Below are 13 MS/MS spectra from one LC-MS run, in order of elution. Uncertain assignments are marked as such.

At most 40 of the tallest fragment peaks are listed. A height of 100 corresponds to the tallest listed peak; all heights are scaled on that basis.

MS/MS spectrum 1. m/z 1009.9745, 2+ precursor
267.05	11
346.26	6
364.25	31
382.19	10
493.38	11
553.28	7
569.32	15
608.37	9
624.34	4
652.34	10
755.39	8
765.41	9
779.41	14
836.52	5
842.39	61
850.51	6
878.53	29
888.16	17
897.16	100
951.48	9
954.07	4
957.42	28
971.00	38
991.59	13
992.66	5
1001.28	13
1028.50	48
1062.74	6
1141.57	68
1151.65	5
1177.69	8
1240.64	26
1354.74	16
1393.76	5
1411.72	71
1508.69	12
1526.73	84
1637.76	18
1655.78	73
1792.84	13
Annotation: b3-18 (346.26) | b3 (364.25) | b4 (493.38) | y5 (569.32) | b5 (608.37) | b13-18^2 (652.34) | y7 (755.39) | b7 (779.41) | y8 (842.39) | a8 (850.51) | b8 (878.53) | y17-18^2 (888.16) | y17^2 (897.16) | y9 (957.42) | b9 (991.59) | b9 isotope (992.66) | prec-18^2 (1001.28) | y10 (1028.50) | b10 (1062.74) | y11 (1141.57) | b11 (1177.69) | y12 (1240.64) | y13 (1354.74) | y14-18 (1393.76) | y14 (1411.72) | y15-18 (1508.69) | y15 (1526.73) | y16-18 (1637.76) | y16 (1655.78) | y17 (1792.84)
Putative IDs: {"LIHEN(deam)GNVLADSGEGYSSR": "99%"}
Bond coverage: 12 of 18

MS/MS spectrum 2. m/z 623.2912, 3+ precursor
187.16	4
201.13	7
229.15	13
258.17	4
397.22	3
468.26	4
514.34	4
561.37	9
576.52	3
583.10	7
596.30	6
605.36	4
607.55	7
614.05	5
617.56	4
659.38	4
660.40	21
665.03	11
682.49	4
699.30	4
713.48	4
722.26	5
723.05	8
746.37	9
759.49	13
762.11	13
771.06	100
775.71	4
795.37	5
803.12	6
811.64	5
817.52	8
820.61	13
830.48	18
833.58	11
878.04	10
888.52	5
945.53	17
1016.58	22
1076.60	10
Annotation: a2 (201.13) | b2 (229.15) | b12-18^2 (596.30) | b12^2 (605.36) | y12^2 (607.55) | y6 (659.38) | y13^2 (665.03) | y14-18^2 (713.48) | y14^2 (722.26) | y7 (746.37) | y15-18^2 (762.11) | y15^2 (771.06) | y8 (817.52) | y16^2 (820.61) | y17^2 (878.04) | y9 (888.52) | y10 (945.53) | y11 (1076.60)
Putative IDs: {"IDVPN(deam)DHMGAASGEIQGR": "95%"}
Bond coverage: 12 of 17

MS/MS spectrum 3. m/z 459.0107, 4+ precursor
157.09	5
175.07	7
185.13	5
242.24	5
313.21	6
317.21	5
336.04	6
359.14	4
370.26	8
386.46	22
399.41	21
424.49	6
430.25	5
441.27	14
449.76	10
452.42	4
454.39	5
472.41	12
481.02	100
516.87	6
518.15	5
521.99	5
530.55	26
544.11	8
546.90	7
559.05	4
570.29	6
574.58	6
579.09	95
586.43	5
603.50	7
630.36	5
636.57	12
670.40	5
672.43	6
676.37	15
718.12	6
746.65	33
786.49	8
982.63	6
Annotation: y1 (175.07) | b2 (185.13) | b3 (242.24) | a5 (370.26) | y10^3 (386.46) | y7^2 or y3-17 (399.41) | prec-18^4 (454.39) | y8^2 (481.02) | y9^2 (530.55) | b11^2 (546.90) | y10^2 (579.09) | y11^2 (636.57) | b7 (676.37) | y12^2 (718.12) | y13^2 (746.65)
Putative IDs: {"LAGVGYDPVYGARPLKR with an M+1 precursor": "99%"}
Bond coverage: 10 of 16

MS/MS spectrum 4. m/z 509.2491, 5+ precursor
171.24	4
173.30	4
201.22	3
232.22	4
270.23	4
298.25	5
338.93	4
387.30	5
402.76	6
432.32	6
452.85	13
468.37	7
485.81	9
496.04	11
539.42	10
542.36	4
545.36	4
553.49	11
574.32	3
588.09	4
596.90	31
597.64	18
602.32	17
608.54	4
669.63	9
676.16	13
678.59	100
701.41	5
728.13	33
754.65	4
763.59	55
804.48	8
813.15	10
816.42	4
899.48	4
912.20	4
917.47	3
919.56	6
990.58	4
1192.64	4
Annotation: b2 (232.22) | y5^2 (270.23) | y6^2 (338.93) | y7^2 (402.76) | b4 (432.32) | y12^3 (452.85) | y4 (468.37) | y13^3 (485.81) | y9^2 (496.04) | y5 (539.42) | y15^3 (542.36) | b5 (545.36) | y10^2 (553.49) | a6 (574.32) | y11^2 (596.90) | b6 (602.32) | y12-18^2 (669.63) | y12^2 (678.59) | b7 (701.41) | y13^2 (728.13) | y14^2 (763.59) | y15^2 (813.15) | b8 (816.42) | b9-18 (899.48) | y17-18^2 (912.20) | b9 (917.47) | y8 (919.56) | y9 (990.58) | y11 (1192.64)
Putative IDs: {"AC(cam)AELGVDTVAVYSDADKHAGHVR with an M+1 precursor": "99%"}
Bond coverage: 18 of 23

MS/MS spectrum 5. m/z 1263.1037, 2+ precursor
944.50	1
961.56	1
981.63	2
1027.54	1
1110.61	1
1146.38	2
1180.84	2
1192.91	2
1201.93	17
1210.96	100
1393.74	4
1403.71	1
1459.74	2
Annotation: y9 (981.63) | y10 (1110.61) | a10 (1201.93) | y13 (1393.74)
Putative IDs: {"EISSRLEEM(cam)PGEEGYPAYLAAR": "15%", "(cam)-EISSRLEEMPGEEGYPAYLAAR": "10%", "another sequence or form": "75%"}

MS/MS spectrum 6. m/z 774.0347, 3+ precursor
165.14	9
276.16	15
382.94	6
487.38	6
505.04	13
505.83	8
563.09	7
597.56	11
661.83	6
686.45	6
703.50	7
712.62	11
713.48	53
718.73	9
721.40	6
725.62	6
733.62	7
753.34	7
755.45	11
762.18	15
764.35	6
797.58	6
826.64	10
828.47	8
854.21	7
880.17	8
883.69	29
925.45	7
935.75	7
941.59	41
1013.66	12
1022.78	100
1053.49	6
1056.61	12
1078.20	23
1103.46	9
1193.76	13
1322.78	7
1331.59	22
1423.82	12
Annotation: b2 (276.16) | y4 (487.38) | y10^2 (597.56) | y11^2 (661.83) | y12-18^2 (703.50) | y12^2 (712.62) | y6 (713.48) | y13^2 (762.18) | y14^2 (826.64) | y7 (828.47) | y16^2 (883.69) | y8 (941.59) | y18-18^2 (1013.66) | y18^2 (1022.78) | y9 (1056.61) | y10 (1193.76) | y11 (1322.78) | y12 (1423.82)
Putative IDs: {"FQYDGGEVTEHDLDPEIKAR with an M+1 precursor": "99%"}
Bond coverage: 12 of 19

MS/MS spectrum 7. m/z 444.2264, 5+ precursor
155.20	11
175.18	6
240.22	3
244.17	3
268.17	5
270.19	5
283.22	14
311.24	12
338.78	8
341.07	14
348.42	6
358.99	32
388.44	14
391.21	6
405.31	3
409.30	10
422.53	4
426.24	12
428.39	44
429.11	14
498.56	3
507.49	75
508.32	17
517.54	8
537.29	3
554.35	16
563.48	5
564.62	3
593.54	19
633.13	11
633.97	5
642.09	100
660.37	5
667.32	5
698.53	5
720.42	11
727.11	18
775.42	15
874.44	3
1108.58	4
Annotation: y1 (175.18) | a2 (283.22) | b2 (311.24) | y3-18 (391.21) | y3 (409.30) | b3 (426.24) | y11^3 (428.39) | b9-18^2 or y8^2 (507.49) | y4 (508.32) | y14^3 (517.54) | b4-17 (537.29) | b4 (554.35) | y10^2 or b11-18^2 (593.54) | y11^2 (642.09) | b5 (667.32) | y12^2 (698.53) | y6 (720.42) | y13^2 (727.11) | y14^2 (775.42)
Putative IDs: {"YFDQLPGIPGDHRPDVPHR with an M+1 precursor": "99%"}
Bond coverage: 11 of 18

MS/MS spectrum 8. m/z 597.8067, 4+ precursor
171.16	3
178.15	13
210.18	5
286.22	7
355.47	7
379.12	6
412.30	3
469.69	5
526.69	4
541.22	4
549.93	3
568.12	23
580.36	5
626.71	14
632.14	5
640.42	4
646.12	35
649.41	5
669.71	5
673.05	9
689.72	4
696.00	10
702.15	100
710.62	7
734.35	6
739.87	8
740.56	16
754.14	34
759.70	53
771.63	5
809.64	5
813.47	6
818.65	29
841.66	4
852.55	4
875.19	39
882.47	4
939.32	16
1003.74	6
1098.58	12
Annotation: b2 (171.16) | b3 (286.22) | b10^2 (549.93) | y9^2 (568.12) | y16^3 (626.71) | b6 (640.42) | y11^2 (646.12) | y18-18^3 (696.00) | y18^3 (702.15) | y5 (710.62) | y13^2 (754.14) | y14-18^2 (809.64) | y14^2 (818.65) | y15^2 (875.19) | b8 (882.47) | y16^2 (939.32) | y17^2 (1003.74) | b10 (1098.58)
Putative IDs: {"LGDPEKLETDVGPVIDRD(me)SYR": "45%", "LGDPEKLETDVGPVIDR(me)DSYR": "20%", "LGDPEKLETDVGPVID(me)RDSYR": "20%", "another sequence or form": "15%"}

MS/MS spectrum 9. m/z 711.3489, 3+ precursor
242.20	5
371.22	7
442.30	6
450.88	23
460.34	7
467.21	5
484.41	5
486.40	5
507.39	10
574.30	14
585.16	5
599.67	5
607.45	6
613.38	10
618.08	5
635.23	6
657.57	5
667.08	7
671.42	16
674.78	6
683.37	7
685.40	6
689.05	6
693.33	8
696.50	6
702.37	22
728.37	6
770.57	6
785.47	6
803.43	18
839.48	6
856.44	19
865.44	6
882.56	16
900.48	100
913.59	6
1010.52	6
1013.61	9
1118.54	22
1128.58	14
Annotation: b2 (242.20) | b3 (371.22) | y4-18 (442.30) | y8^2 (450.88) | y4 (460.34) | b4-17 (467.21) | b4 (484.41) | y9^2 (507.39) | y5 (574.30) | b10-18^2 (607.45) | b5 (613.38) | y6-17 (685.40) | y6 (702.37) | b13-18^2 (770.57) | y7-18 (785.47) | y7 (803.43) | b7-17 (839.48) | b7 (856.44) | y8-18 (882.56) | y8 (900.48) | y9 (1013.61) | b9 (1118.54) | y10 (1128.58)
Putative IDs: {"LQELENEFDLPTQNSPTR with an M+1 precursor": "99%"}
Bond coverage: 12 of 17

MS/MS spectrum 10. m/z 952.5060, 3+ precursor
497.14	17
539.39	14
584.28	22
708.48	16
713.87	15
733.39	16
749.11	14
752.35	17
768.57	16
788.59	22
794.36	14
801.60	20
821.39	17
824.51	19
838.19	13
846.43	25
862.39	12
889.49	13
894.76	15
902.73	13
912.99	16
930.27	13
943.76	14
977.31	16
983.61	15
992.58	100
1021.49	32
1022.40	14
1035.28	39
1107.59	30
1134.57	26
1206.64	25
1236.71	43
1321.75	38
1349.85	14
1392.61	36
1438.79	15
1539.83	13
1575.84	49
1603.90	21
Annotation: y6 (733.39) | b7-18 (768.57) | y7 (846.43) | y17^2 (912.99) | y8 (983.61) | y19^2 (1035.28) | y11 (1236.71) | y13 (1438.79) | y14 (1539.83)
Putative IDs: {"KETTVNLPFITATDSGPVHLEQSITR with an M+1 precursor": "90%"}
Bond coverage: 8 of 25

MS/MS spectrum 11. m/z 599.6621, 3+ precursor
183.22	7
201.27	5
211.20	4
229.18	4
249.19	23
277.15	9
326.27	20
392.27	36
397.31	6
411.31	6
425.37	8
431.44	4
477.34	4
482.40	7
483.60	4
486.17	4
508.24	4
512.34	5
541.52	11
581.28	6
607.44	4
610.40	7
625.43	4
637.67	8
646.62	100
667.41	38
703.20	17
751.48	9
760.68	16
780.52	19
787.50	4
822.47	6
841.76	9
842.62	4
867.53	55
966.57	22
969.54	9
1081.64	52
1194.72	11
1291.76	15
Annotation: a2 (249.19) | b2 (277.15) | b3 (392.27) | y3 (411.31) | y8-18^2 or y12-18^3 (425.37) | y12^3 (431.44) | a4 (477.34) | y4 (482.40) | y10^2 (541.52) | y5 (610.40) | y12^2 (646.62) | y6 (667.41) | y13^2 (703.20) | y14-18^2 (751.48) | y14^2 (760.68) | y7 (780.52) | y15^2 (841.76) | y8 (867.53) | y9 (966.57) | y10 (1081.64) | y11 (1194.72) | y12 (1291.76)
Putative IDs: {"LYDLPIDVSLGQAHVR with an M+1 precursor": "99%"}
Bond coverage: 13 of 15

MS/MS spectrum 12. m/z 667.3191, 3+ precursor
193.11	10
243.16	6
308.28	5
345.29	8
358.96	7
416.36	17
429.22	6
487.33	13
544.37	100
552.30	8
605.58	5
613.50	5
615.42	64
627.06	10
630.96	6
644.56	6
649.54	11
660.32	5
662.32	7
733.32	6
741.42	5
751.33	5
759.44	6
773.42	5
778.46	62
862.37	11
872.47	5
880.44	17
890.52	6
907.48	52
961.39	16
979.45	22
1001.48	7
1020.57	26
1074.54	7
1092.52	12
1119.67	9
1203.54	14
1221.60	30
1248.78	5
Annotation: a2 (193.11) | y3 (345.29) | y4 (416.36) | y5 (487.33) | y6 (544.37) | b5 (552.30) | y7 (615.42) | y13^2 (660.32) | b7-18 (662.32) | b8-18 (733.32) | b8 (751.33) | y8 (778.46) | b9-18 (862.37) | b9 (880.44) | y9 (907.48) | b10-18 (961.39) | b10 (979.45) | y10 (1020.57) | b11-18 (1074.54) | b11 (1092.52) | y11 (1119.67) | b12-18 (1203.54) | b12 (1221.60) | y12 (1248.78)
Putative IDs: {"GYSEDGAAEVLEYAGAAVAR with an M+1 precursor": "99%"}
Bond coverage: 12 of 19

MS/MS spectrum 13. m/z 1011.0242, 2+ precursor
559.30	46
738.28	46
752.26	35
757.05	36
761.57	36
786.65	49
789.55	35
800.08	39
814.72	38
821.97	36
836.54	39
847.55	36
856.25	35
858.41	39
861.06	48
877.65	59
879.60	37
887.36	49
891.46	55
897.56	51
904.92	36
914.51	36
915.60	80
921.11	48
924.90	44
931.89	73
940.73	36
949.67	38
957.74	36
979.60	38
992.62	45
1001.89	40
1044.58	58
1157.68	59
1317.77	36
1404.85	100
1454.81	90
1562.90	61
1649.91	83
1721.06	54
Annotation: y5 (559.30) | y16^2 (861.06) | y8 (915.60) | prec-18^2 (1001.89) | y9 (1044.58) | y10 (1157.68) | y11 (1317.77) | y12 (1404.85) | y14 (1562.90) | y15 (1649.91) | y16 (1721.06)
Putative IDs: {"TVVASGTSC(cam)LEQLDALLSR with an M+1 precursor": "99%"}
Bond coverage: 9 of 18

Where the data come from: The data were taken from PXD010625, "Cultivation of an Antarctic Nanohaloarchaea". The sample: run type: fraction series; organism: Candidatus Nanohaloarchaeum antarcticus with Halorubrum lacusprofundi (enrichment co-culture); material: cells (whole cell protein extract); extract: SDS-PAGE gel slice, in-gel trypsin digest; fraction: gel slice 95-175 kDa. Proteins were digested with trypsin. The instrument was Orbitrap Fusion Lumos. Fragments were measured at unit resolution, so match them within 0.5 m/z.